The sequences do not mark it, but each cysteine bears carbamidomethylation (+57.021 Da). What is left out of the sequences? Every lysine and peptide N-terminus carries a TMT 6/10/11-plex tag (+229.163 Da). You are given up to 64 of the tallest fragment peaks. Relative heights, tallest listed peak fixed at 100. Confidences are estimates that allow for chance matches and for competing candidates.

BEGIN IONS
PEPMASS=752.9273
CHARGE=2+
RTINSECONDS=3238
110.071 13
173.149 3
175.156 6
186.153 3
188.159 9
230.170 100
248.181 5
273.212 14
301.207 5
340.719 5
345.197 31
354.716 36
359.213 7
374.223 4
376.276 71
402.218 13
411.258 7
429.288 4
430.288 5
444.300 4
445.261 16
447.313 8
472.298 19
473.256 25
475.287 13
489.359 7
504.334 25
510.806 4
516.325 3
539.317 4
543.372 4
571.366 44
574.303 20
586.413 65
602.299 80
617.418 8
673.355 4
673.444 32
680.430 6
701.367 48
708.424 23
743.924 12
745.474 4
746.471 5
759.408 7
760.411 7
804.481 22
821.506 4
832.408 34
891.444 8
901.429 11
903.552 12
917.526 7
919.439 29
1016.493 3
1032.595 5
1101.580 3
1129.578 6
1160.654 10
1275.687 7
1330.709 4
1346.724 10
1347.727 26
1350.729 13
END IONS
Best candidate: DGAEVMSPLK, probability 0.99
Calculated mass: 1503.8373 Da
Precursor error: +1.9 ppm
Explained intensity: 63%
Bond coverage: 9 of 9
Neutral mass: 1503.840 Da
Order not shown by the fragments: none
Fragment annotation:
whole tag	230.170
b1	345.197
a2	374.223
y1	376.276
b2	402.218
a3	445.261
b3	473.256
y2	489.359
a4	574.303
y3	586.413
b4	602.299
y4	673.444
b5	701.367
precursor-H2O++	743.924
y5	804.481
b6	832.408
a7	891.444
b7-H2O	901.429
y6	903.552
b7	919.439
b8	1016.493
y7	1032.595
a9	1101.580
b9	1129.578
y9	1160.654

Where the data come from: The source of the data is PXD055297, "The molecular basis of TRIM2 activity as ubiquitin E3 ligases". The study's record names Homo sapiens and Mus musculus. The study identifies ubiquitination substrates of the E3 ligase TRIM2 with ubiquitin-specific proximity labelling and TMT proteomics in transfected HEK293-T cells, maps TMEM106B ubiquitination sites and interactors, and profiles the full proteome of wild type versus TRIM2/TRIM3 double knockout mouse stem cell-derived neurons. Recorded for this sample: method: TMT isobaric labelling, high pH reversed-phase fractionation, nanoLC-MS/MS DDA; fraction: fraction 11. The digesting enzyme was trypsin. Fragmentation technique: HCD.